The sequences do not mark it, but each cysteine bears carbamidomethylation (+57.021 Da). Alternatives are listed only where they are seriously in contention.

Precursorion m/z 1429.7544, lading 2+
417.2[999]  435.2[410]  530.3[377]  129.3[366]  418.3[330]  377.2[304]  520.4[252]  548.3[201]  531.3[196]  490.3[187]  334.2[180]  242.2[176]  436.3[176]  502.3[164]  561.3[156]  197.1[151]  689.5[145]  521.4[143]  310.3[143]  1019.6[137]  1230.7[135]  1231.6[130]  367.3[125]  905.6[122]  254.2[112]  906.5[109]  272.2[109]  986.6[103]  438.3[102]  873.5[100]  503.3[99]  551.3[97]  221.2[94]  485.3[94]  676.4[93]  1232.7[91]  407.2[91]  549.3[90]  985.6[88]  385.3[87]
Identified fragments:
129.3  y1-H2O
221.2  b2
334.2  b3
377.2  y3
407.2  a4
417.2  b4-H2O
418.3  b4-H2O iso1
435.2  b4
490.3  y4
520.4  a5
530.3  b5-H2O
548.3  b5
549.3  b5 iso1
561.3  y5
676.4  b6
689.5  y6
905.6  y8
985.6  b9
1230.7  y11
1231.6  y11 iso1
Sequences that fit: {"YGLTIKPVILAADGSEPDLSEQALTEK": "probable"}
PTMs: none; Elemental formula: C127H208N30O44; Error: -0.6 ppm; Cleavages seen: 12 of 26; Order not shown by the fragments: Y1-G2, P7-I9, L10-E16, P17-L19, S20-E21, T25-K27

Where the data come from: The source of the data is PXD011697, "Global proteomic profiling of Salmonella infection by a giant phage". Sample details: organism: Salmonella enterica serovar Typhimurium; material: cells; medium: M9CA medium with glucose. Digest: trypsin. Note that the instrument was Orbitrap Fusion Lumos. Fragment tolerance: 0.5 m/z.